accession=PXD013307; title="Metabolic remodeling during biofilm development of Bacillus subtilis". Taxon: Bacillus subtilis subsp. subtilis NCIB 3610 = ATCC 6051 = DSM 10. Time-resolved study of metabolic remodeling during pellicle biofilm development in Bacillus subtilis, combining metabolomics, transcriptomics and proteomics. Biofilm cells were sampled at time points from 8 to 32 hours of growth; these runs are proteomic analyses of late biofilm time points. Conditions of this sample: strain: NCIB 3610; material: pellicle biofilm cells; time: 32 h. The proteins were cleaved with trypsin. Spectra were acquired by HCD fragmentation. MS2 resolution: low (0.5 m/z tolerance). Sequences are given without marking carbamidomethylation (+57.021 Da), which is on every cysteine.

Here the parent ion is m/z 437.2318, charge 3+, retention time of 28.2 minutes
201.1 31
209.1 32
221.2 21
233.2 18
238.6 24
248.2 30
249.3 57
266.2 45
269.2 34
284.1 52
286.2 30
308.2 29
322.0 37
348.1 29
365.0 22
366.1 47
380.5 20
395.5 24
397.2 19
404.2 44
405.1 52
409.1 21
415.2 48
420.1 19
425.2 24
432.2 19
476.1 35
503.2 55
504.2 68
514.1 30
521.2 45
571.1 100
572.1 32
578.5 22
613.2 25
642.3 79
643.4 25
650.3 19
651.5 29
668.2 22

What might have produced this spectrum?
QHVGVFAGVMHK
Confidence in the match: 99%

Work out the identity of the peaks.
284.1 y2
286.2 y5^2
322.0 y6^2
348.1 b3-NH3
365.0 b3
397.2 y3-H2O
415.2 y3
503.2 b5-H2O
514.1 y4 or b10^2
521.2 b5
571.1 y5
572.1 y5 M+1
642.3 y6
643.4 y6 M+1
650.3 b6-H2O
668.2 b6

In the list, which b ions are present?
b3, b5 and b6.